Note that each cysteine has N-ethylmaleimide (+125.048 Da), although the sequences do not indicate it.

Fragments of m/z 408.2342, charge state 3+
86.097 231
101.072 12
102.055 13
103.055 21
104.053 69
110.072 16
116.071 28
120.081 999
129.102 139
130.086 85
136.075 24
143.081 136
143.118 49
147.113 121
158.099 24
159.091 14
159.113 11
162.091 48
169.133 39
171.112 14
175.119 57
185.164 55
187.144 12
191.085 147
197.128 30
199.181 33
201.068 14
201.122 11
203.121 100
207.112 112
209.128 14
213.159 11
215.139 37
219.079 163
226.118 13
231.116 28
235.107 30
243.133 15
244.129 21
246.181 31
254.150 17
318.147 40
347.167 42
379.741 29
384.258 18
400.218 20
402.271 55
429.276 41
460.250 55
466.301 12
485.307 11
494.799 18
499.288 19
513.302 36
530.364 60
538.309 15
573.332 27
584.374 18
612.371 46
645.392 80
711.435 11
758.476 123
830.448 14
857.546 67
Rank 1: FSMVIDKGVVK, probability 99%
Modified residues: none; Molecular formula: C56H95N13O15S; Explained intensity: 75%; Backbone bonds with an ion: 9 of 10; From protein: Peroxiredoxin-5, mitochondrial (Prdx5, Q9R063); Observed mass: 1221.681 Da; Order not fixed by the main ion series: G8-V9
Fragment ions:
147.113  y(1)
246.181  y(2)
402.271  y(4)
530.364  y(5)
645.392  y(6)
758.476  y(7)
379.741  y(7)²⁺
857.546  y(8)
429.276  y(8)²⁺
494.799  y(9)²⁺
538.309  y(10)²⁺
235.107  b(2)
129.102  y(1)-H2O
130.086  y(1)-NH3
384.258  y(4)-H2O
207.112  a(2)
185.164  int(VI-CO)
191.085  int(SM-CO)
201.068  int(SM-H2O)
203.121  int(MV-CO)
213.159  int(VI)
219.079  int(SM)
231.116  int(MV)
244.129  int(DK)
318.147  int(SMV)
400.218  int(DKGV)
86.097  Imm-L/I
104.053  Imm-M
120.081  Imm-F

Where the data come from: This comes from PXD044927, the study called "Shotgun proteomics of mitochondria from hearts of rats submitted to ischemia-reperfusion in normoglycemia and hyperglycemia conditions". The sample derives from Rattus norvegicus. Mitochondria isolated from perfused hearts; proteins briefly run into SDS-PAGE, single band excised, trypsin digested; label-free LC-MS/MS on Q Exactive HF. The sample: material: cardiac mitochondria; treatment: ex vivo ischemia-reperfusion; medium: hyperglycemic Krebs-Henseleit buffer. Digestion of the proteins employed trypsin. Mass spectrometer used: Q Exactive HF.